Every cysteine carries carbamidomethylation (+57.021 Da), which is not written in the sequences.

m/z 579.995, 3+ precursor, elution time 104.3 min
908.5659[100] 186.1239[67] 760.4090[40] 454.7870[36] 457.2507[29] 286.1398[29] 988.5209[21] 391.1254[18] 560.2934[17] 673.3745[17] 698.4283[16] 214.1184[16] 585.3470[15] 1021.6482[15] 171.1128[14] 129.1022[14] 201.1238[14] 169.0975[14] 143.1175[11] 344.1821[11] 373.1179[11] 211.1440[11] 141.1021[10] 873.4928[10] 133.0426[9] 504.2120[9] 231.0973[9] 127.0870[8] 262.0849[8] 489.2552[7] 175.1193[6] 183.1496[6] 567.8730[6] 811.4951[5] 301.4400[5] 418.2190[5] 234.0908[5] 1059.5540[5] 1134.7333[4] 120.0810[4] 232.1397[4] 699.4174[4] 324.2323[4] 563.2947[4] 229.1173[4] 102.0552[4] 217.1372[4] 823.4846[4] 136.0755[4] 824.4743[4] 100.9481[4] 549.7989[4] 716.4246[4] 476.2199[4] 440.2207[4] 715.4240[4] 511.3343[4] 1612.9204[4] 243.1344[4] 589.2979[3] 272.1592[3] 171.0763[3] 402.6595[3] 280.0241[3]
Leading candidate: NVCTELLPLIKPQGR
Certainty: 99%
Also possible: n/a
Formula: C76H132N22O22S
Explained intensity: 57%
Backbone bonds with an ion: 9 of 14
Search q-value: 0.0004
Neutral mass: 1736.963 Da
Stretches of unproven order: N1-V2, C3-E5, P8-L9, P12-Q13
Matched peaks:
| m/z | ion |
|---|---|
| 102.06 | imm. E |
| 133.04 | imm. C(cam) |
| 175.12 | y1 |
| 183.15 | internal-LP-CO |
| 186.12 | a2 |
| 211.14 | internal-LP |
| 214.12 | b2 |
| 231.10 | internal-TE |
| 232.14 | y2 |
| 234.09 | internal-CT-CO |
| 243.13 | internal-EL |
| 262.08 | internal-CT |
| 344.18 | internal-TEL |
| 373.12 | internal-CTE-H2O |
| 391.13 | internal-CTE |
| 440.22 | y4-NH3 |
| 454.79 | y8(2+) |
| 457.25 | y4 |
| 504.21 | internal-CTEL |
| 511.33 | y9(2+) |
| 567.87 | y10(2+) |
| 585.35 | y5 |
| 698.43 | y6 |
| 908.57 | y8 |
| 1021.65 | y9 |
| 1134.73 | y10 |
Likely interfering peptide: VADISLAAWGR (2+), giving b2 171.11, b3 286.14, y3 418.22, y4 489.26, y5 560.29, y6 673.37, y7 760.41, y8 873.49, y9 988.52, y10 1059.55

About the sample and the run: The sample was obtained from Sus scrofa domesticus. The sample was digested using trypsin. Spectra were acquired by HCD fragmentation; the instrument was Q Exactive HF.